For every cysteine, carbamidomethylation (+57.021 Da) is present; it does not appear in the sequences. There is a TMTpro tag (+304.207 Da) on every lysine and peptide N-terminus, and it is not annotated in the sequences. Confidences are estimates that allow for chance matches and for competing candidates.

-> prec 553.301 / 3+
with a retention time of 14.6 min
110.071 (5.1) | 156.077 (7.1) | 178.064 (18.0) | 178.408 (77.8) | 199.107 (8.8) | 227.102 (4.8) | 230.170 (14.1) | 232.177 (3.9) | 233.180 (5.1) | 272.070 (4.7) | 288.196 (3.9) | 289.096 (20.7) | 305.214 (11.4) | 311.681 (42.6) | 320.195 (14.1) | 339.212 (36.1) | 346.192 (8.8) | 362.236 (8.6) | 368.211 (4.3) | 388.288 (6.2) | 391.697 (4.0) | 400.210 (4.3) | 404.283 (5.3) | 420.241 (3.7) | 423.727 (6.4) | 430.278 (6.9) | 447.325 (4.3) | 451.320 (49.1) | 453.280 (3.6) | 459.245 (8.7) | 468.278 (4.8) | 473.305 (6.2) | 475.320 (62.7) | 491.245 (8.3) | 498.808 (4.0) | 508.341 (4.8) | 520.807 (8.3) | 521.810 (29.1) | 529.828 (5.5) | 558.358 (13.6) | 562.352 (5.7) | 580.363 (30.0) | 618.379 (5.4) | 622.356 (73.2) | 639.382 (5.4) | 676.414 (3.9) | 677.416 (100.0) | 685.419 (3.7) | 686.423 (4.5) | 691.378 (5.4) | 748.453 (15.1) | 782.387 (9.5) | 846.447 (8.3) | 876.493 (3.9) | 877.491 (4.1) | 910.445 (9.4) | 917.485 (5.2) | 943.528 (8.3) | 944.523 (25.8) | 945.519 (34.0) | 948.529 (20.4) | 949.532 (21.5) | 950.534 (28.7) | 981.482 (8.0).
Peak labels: y1 +K = 451.320, y2 +E = 580.363, y3 +P = 677.416, y3^2+ = 339.212, y4 +A = 748.453, b1 +G = 362.236, b2 +L = 475.320, b3 +M(+15.99) = 622.356, b4 +C = 782.387, b5 +Q = 910.445, b6 +A = 981.482, y2-H2O = 562.352, b3-CH4SO = 558.358, b5-CH4SO = 846.447, b6-CH4SO = 917.485, a2 = 447.325, internal-PE-CO = 199.107, internal-PE = 227.102, internal-CQ = 289.096, cleaved tag = 305.214
ID: GLM(+15.99)CQAPEK
Estimated confidence: 0.99
Not ruled out: -
Modifications: oxidation on M3
Elemental formula: C58[13C]14H122N14[15N]4O21S2
Calculated monoisotopic mass: 1656.8824 Da
Matched intensity: 49%
Organism: Homo sapiens
Order taken from the database: none

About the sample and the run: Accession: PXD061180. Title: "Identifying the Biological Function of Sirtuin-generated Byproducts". Taxon: Homo sapiens. Sample conditions: strain: HCT116; material: cell lysate; extract: soluble fraction after 48-58 °C heat gradient; multiplexed treatments: water control, O-acetyl-ADP-ribose, ADP-ribose, nicotinamide, NAD, AMP (1 mM each). Proteolysis was carried out with trypsin. Precursors were fragmented using HCD; instrument: Orbitrap Fusion Lumos.